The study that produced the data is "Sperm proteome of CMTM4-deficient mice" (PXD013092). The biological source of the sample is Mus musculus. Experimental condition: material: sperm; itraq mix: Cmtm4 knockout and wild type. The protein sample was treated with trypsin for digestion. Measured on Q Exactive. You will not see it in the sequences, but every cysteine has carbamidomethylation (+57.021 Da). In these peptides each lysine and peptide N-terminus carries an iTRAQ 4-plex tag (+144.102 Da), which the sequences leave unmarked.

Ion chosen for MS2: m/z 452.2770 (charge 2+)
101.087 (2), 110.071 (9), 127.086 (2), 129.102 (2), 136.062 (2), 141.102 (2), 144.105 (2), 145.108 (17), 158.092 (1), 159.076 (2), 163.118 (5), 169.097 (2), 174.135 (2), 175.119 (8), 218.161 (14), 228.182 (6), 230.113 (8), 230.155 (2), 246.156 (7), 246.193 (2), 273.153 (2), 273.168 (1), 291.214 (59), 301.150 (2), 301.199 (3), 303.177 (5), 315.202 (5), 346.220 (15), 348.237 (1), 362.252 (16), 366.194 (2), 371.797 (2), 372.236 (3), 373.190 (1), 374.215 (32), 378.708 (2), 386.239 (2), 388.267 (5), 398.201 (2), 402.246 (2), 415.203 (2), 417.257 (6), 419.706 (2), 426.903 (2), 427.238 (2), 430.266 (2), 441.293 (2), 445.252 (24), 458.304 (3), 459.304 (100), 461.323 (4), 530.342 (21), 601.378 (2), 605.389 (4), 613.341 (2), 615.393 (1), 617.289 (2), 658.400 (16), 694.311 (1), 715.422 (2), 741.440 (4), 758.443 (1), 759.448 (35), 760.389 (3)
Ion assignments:
* 141.102 = internal-AP-CO
* 145.108 = tag ion
* 169.097 = internal-AP
* 218.161 = a1
* 246.156 = b1
* 291.214 = y1
* 303.177 = b2
* 346.220 = a3
* 362.252 = y2
* 374.215 = b3
* 417.257 = a4
* 427.238 = b4-H2O
* 441.293 = y3-H2O
* 445.252 = b4
* 459.304 = y3
* 530.342 = y4
* 601.378 = y5
* 613.341 = b6
* 658.400 = y6
Best hit: TGAAPAK
Match probability: 0.99
Precursor mass error: -3.8 ppm | Backbone bonds with an ion: 6 of 6 | Protein: Dihydrolipoyllysine-residue succinyltransferase component of 2-oxoglutarate dehydrogenase complex, mitochondrial (Dlst, Q9D2G2) | Position in protein: 147-153 | Organism: Mus musculus | Measured neutral mass: 902.539 Da | Residues whose order the peaks leave open: none